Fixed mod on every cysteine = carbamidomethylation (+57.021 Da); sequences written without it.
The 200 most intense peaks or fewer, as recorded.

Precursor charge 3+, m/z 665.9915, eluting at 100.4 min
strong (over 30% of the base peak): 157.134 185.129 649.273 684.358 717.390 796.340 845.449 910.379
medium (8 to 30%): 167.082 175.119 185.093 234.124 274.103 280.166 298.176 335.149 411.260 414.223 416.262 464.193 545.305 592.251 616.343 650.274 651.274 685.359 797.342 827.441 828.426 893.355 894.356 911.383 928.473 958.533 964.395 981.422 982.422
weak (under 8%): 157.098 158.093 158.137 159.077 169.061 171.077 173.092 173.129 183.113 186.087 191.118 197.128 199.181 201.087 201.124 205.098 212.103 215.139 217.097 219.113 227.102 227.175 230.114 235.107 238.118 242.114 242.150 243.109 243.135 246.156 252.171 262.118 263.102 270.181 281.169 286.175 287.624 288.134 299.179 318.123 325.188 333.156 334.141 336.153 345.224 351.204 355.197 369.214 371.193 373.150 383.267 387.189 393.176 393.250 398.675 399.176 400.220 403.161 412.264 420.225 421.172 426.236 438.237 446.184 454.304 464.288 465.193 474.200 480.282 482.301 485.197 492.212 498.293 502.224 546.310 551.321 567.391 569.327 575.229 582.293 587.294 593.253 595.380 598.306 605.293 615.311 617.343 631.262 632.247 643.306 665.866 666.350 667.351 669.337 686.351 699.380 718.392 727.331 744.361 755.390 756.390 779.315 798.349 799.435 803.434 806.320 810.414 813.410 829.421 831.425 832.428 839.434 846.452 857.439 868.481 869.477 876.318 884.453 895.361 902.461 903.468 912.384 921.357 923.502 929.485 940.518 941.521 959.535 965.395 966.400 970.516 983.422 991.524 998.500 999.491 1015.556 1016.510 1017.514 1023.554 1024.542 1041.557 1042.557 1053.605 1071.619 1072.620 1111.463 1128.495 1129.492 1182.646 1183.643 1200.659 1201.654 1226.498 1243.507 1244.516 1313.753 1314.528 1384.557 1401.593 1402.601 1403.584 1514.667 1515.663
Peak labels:
- int. PS-CO, 157.098
- a2, 157.134
- y1-NH3, 158.093
- a2 13C, 158.137
- int. SA, 159.077
- int. PS-H2O, 167.082
- int. SI-CO, 173.129
- y1, 175.119
- int. SI-H2O, 183.113
- int. PS, 185.093
- b2, 185.129
- int. AN, 186.087
- int. FA-CO, 191.118
- int. IL-CO, 199.181
- int. SI, 201.124
- int. FG, 205.098
- int. FA, 219.113
- int. IL, 227.175
- int. NF-CO, 234.124
- int. DF-CO, 235.107
- int. NF, 262.118
- int. DF, 263.102
- int. SAD, 274.103
- int. PSI-H2O, 280.166
- int. PSI-H2O 13C, 281.169
- y4-H2O^2, 287.624
- int. PSI, 298.176
- int. PSI 13C, 299.179
- y2-NH3, 318.123
- int. FAN, 333.156
- int. ADF, 334.141
- y2, 335.149
- y2 13C, 336.153
- b4-H2O, 351.204
- b4, 369.214
- int. LSAD, 387.189
- y6^2, 398.675
- y6^2 13C, 399.176
- int. PSIL, 411.260
- int. PSIL 13C, 412.264
- int. SADF, 421.172
- y3-H2O, 446.184
- a5, 454.304
- y3, 464.193
- b5-H2O, 464.288
- y3 13C, 465.193
- b5, 482.301
- int. PSILS, 498.293
- a6, 567.391
- int. PSILSA, 569.327
- y4-NH3, 575.229
- y4, 592.251
- y4 13C, 593.253
- b6, 595.380
- y5-H2O, 631.262
- y5-NH3, 632.247
- y5, 649.273
- y5 13C, 650.274
- y5 13C2, 651.274
- y6-NH3, 779.315
- y6, 796.340
- y6 13C, 797.342
- y6 13C2, 798.349
- b9, 868.481
- b9 13C, 869.477
- y7-NH3, 893.355
- y7-NH3 13C, 894.356
- y7-NH3 13C2, 895.361
- y7, 910.379
- y7 13C, 911.383
- y7 13C2, 912.384
- y8-NH3, 964.395
- y8-NH3 13C, 965.395
- y8-NH3 13C2, 966.400
- y8, 981.422
- y8 13C, 982.422
- y8 13C2, 983.422
- b10, 1015.556
- y9-NH3, 1111.463
- y9, 1128.495
- y9 13C, 1129.492
- y10-NH3, 1226.498
- y10, 1243.507
- y10 13C, 1244.516
- y12-NH3, 1384.557
- y12, 1401.593
- y12 13C, 1402.601
- y13, 1514.667
- y13 13C, 1515.663
Top candidate: IAPSILSADFANFGQECR, 0.99
Theoretical neutral mass: 1994.9520 Da
Error: +0.3 ppm
Explained intensity: 59%
Protein match: Ribulose-phosphate 3-epimerase (rpe, A1B565)
Observed mass: 1994.953 Da

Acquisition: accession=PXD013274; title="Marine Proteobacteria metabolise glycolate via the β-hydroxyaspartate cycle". Taxon: Paracoccus denitrificans PD1222. Experimental condition: strain: PD1222; material: cells; time: mid-exponential phase; extract: SDS lysate, tryptic peptides (SP3). Digestion: trypsin. For these measurements the instrument was Q Exactive.